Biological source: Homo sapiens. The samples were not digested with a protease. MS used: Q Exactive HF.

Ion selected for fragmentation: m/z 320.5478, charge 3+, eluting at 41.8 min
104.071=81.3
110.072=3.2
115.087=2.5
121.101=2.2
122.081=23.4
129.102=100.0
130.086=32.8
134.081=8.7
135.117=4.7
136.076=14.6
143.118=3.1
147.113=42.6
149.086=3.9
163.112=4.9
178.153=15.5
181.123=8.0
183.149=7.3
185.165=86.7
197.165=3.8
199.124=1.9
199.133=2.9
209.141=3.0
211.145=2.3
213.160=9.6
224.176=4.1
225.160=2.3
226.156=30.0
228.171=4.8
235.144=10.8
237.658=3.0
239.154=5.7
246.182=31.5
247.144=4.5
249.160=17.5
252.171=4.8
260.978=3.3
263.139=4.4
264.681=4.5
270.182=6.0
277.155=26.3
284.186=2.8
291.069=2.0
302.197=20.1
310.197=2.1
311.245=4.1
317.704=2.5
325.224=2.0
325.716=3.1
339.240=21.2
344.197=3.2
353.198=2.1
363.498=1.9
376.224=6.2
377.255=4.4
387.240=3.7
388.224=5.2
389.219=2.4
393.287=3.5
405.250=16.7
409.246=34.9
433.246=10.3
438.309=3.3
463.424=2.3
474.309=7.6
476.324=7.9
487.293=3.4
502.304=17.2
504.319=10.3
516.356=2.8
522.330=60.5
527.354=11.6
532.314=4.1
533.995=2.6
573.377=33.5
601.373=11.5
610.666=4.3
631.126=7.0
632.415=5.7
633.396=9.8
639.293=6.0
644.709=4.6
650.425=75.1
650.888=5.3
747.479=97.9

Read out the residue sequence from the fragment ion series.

The neutral mass calculated from the precursor m/z 320.5478 and charge 3+ is 958.622 Da.

Start at 19.018 (water plus a proton) and follow the y series from the C-terminus:
y1 147.113: +128.095 = K
y2 246.182: +99.069 = V
y3 409.246: +163.064 = Y
y4 522.330: +113.084 = L/I
y5 650.425: +128.095 = K
y6 747.479: +97.054 = P
Delta (MH+ - last y): 212.15 = perhaps L/I + V (order unknown)

Starting from a proton (1.007), the b series reads from the N-terminus:
b2 213.160: +212.153 = perhaps L/I + V (order unknown)
b4 438.309: +225.149 = perhaps K + P (order unknown)

Combined: [212.153 Da]PKLYVK. These steps give only the mass of each gap. Mass does not tell L from I, so L stands for either.

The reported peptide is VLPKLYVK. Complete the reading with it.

Gap 212.153 -> VL (212.152)
Peptide mass: 958.622 Da (calculated).

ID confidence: very high
Peak identities:
- y(1), 147.113
- y(2), 246.182
- y(3), 409.246
- y(4), 522.330
- y(5), 650.425
- y(5)(2+), 325.716
- y(6), 747.479
- b(2), 213.160
- b(4), 438.309
- y(1)-H2O, 129.102
- y(1)-NH3, 130.086
- y(2)-H2O, 228.171
- y(4)-H2O, 504.319
- y(5)-NH3, 633.396
- b(4)-NH3(2+), 211.145
- a(2), 185.165
- PK internal, 226.156
- YV-CO internal, 235.144
- LY-CO internal, 249.160
- YV internal, 263.139
- LY internal, 277.155
- LPK internal, 339.240
- LYV internal, 376.224
- KLY internal, 405.250
- PKLY internal, 502.304
- PKLYV internal, 601.373
- immonium Y, 136.076